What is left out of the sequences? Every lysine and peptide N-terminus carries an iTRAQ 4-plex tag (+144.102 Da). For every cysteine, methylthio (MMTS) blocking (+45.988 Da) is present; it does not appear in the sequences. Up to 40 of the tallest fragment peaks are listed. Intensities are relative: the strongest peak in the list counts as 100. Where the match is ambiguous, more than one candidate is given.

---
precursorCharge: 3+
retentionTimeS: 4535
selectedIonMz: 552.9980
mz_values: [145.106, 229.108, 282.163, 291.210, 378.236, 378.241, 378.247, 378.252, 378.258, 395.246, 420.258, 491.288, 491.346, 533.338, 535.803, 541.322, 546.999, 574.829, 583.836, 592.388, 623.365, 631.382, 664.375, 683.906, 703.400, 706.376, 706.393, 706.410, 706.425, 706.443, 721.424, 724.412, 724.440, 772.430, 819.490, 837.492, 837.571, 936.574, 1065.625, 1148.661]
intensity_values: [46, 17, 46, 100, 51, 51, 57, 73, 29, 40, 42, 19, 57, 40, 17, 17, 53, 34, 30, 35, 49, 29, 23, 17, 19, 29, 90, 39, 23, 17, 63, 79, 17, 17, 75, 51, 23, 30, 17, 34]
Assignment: HILDTIVETLSK
Match confidence: 99%
Mods: only the fixed ones
Formula: C69[13C]6H129N17[15N]2O22
Error: +1.2 ppm
Share of listed intensity explained: 57%
Measured neutral mass: 1655.972 Da
Identified fragments: 291.210: y1, 706.393: b5-H2O, 724.412: b5, 819.490: b6-H2O, 721.424: y5, 378.247: y2, 546.999: p-H2O^3, 837.492: b6, 623.365: b4, 282.163: b1, 395.246: b2, 592.388: y4, 1148.661: b9-H2O, 574.829: b9-H2O^2, 583.836: b9^2, 936.574: b7, 703.400: y5-H2O, 1065.625: b8

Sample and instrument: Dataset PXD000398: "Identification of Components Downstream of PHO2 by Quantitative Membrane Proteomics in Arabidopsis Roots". Sample: Arabidopsis thaliana. Conditions of this sample: material: root; fraction: SCX fraction 48. Digestion of the proteins employed trypsin. Instrument used: TripleTOF 5600.